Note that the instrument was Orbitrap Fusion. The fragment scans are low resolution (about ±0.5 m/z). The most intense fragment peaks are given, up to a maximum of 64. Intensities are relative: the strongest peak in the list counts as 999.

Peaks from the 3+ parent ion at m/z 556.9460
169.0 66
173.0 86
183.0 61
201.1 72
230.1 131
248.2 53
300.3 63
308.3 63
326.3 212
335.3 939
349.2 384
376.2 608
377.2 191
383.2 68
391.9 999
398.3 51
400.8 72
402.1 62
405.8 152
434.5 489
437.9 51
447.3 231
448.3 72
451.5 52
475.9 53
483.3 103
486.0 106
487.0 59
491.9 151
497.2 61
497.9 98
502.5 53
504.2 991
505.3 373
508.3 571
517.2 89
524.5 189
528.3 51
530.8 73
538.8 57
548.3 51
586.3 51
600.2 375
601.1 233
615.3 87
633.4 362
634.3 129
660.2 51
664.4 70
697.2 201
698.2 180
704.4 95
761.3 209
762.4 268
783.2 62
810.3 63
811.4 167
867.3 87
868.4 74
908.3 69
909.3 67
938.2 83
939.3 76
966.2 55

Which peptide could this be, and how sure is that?
(tmt)-GDES(ph)PLGAEGAK(tmt) - 99%

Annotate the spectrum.
376.2 [y1] | 447.3 [y2] | 504.2 [y3] | 633.4 [y4] | 704.4 [y5] | 761.3 [y6] | 437.9 [y7^2] | 402.1 [b2] | 908.3 [b6] | 483.3 [b7^2] | 615.3 [y4-18] | 600.2 [b4-98] | 810.3 [b6-98] | 405.8 [b6-98^2] | 434.5 [b7-98^2] | 524.5 [prec-98^3] | 377.2 [y1 iso1] | 448.3 [y2 iso1] | 505.3 [y3 iso1]

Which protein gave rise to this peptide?
Paralemmin-3 (PALM3, A6NDB9), residues 372 to 383.

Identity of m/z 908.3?
It is b6 at m/z 908.3: the first 6 residues (GDESPL), charge 1+.